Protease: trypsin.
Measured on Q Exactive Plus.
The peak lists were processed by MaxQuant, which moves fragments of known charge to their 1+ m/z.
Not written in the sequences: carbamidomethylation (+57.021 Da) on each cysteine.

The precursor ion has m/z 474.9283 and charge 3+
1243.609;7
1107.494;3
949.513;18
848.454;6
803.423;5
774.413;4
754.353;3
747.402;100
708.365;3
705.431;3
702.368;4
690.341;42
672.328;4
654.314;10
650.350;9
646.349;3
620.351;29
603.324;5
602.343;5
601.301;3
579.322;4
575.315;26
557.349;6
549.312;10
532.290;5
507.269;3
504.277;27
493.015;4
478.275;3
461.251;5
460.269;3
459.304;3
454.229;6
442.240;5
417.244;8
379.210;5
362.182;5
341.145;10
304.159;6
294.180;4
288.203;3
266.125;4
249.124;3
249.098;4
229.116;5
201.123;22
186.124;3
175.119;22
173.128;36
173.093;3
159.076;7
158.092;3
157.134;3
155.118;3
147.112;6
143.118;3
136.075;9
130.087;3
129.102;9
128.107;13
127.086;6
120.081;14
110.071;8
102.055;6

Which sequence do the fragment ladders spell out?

With m/z 474.9283 and charge 3+, the precursor has a neutral mass of 1421.763 Da.

Start at 19.018 (water plus a proton) and follow the y series from the C-terminus:
y1 175.119: +156.101 = R
y2 304.159: +129.040 = E
y3 417.244: +113.085 = L/I
y4 504.277: +87.033 = S
y5 575.315: +71.038 = A
y6 690.341: +115.026 = D
y7 803.423: +113.082 = L/I
MH+ exceeds the last y ion by 619.35, corresponding to residues left unassigned

For the b series, read from the N-terminus and start from a proton (1.007):
b2 266.125: +265.118 = maybe H + Q; order not shown
b3 379.210: +113.085 = L/I
b4 478.275: +99.065 = V
b5 549.312: +71.037 = A
b6 620.351: +71.039 = A
b8 848.454: +228.103 = maybe D + L/I, or E + V, or M + P, or N + N; order not shown

The steps fix <gap 265.118>LVAALDASLER, where a mass stands for residues that they leave open. Each L may be isoleucine.

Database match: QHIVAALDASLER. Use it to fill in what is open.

QH weighs 265.117, for the gap of 265.118.
Peptide mass: 1421.763 Da (calculated).

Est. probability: 0.99
Peaks accounted for: 175.12 y(1), 304.16 y(2), 417.24 y(3), 504.28 y(4), 575.32 y(5), 690.34 y(6), 803.42 y(7), 579.32 y(11)++, 266.13 b(2), 379.21 b(3), 478.28 b(4), 549.31 b(5), 620.35 b(6), 848.45 b(8), 158.09 y(1)-NH3, 672.33 y(6)-H2O, 249.10 b(2)-NH3, 362.18 b(3)-NH3, 460.27 b(4)-H2O, 461.25 b(4)-NH3, 532.29 b(5)-NH3, 602.34 b(6)-H2O, 603.32 b(6)-NH3, 102.06 imm E, 110.07 imm H